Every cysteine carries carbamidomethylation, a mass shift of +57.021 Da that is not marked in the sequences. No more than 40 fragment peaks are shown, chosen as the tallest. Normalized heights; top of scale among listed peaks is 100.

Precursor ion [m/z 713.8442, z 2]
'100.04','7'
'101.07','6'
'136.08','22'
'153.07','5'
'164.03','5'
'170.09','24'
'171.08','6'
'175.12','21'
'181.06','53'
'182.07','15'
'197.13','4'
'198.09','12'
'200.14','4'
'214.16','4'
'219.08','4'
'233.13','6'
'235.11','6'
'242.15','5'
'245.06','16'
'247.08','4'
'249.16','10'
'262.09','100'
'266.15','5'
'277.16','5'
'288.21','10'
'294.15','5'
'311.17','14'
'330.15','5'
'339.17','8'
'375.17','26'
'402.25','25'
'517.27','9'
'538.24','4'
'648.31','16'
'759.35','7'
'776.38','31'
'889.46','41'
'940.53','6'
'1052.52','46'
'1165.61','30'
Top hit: unknown

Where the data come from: This sample is of Homo sapiens origin. Proteolysis was carried out with trypsin. The measurements used Q Exactive as the mass spectrometer and HCD for fragmentation.